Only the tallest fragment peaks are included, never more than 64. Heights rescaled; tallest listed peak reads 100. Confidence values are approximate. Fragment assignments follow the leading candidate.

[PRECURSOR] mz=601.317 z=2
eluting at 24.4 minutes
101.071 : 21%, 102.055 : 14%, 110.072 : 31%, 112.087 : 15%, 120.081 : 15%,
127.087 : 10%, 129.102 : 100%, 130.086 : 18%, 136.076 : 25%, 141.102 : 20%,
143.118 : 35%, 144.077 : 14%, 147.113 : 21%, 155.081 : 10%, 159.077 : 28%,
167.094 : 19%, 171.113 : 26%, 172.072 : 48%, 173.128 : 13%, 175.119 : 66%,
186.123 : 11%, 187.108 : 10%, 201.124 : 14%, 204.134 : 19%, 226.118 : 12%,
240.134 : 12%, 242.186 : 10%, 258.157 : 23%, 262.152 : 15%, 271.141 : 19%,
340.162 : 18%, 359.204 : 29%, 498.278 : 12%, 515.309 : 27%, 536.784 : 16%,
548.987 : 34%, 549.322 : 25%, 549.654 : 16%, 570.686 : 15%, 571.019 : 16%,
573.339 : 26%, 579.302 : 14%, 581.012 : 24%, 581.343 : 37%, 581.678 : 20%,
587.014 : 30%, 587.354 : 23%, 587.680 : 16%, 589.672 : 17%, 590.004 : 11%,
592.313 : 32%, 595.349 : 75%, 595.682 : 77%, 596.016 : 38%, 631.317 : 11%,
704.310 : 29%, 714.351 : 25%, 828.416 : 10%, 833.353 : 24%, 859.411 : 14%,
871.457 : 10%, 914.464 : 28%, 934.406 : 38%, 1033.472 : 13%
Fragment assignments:
175.119  y1 +R
262.152  y2 +S
359.204  y3 +P
515.309  y4 +R
172.072  b2 +(+57.02)-GG
271.141  b3 +V
498.278  y4-NH3
714.351  y6-NH3
914.464  y8-NH3
340.162  b4-H2O
144.077  a2
592.313  p-H2O^2+
112.087  immonium R-NH3
Peptide: (+57.02)-GGVSITDRPSR (confidence 70%)
Precursor neutral mass: 1200.619 Da

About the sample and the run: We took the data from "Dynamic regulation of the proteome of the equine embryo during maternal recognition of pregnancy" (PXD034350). Sample origin: Equus caballus. Conditions of this sample: material: embryo (conceptus). Enzyme: trypsin. Run on Q Exactive HF, fragmented with HCD.